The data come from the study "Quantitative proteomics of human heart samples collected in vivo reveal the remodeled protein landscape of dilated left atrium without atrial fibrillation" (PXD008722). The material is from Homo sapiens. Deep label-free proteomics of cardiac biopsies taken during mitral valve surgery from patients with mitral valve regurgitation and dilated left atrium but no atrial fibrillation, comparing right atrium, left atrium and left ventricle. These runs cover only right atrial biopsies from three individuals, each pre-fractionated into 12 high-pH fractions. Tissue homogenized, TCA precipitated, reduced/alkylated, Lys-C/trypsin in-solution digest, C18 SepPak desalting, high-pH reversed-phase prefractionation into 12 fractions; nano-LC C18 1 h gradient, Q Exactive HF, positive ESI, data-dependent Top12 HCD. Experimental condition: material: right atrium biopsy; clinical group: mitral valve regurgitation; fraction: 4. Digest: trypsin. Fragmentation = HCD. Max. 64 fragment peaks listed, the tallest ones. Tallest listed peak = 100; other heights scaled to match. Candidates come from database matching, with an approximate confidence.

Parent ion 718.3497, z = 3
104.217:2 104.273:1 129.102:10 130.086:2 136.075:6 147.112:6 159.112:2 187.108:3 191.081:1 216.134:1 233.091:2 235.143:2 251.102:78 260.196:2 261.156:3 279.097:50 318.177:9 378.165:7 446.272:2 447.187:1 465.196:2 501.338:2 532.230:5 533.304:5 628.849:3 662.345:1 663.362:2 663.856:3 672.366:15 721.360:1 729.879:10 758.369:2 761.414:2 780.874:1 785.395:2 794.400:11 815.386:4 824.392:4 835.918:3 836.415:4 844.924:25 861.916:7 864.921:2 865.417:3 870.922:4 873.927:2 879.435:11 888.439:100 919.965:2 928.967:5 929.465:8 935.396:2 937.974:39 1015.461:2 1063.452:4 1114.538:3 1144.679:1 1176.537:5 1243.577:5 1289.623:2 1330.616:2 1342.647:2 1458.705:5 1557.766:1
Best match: DYVSTEDSPRLEVESKGNK, probability 99%
Mods: none
Mass error: -0.5 ppm
Explained intensity: 84%
Cleavages seen: 14 of 18
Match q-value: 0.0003
What each peak is: 129.102 = y1-H2O, 130.086 = y1-NH3, 136.075 = imm Y, 147.112 = y1, 159.112 = internal VS-CO, 187.108 = internal VS, 216.134 = internal SK, 251.102 = a2, 261.156 = y2, 279.097 = b2, 318.177 = y3, 378.165 = b3, 446.272 = y4, 447.187 = b4-H2O, 465.196 = b4, 533.304 = y5, 628.849 = y11^2, 662.345 = y6, 663.362 = y12-H2O^2, 663.856 = y12-NH3^2, 672.366 = y12^2, 721.360 = y13-NH3^2, 729.879 = y13^2, 761.414 = y7, 785.395 = y14-H2O^2, 794.400 = y14^2, 835.918 = y15-H2O^2, 836.415 = y15-NH3^2, 844.924 = y15^2, 879.435 = y16-H2O^2, 888.439 = y16^2, 928.967 = y17-H2O^2, 929.465 = y17-NH3^2, 937.974 = y17^2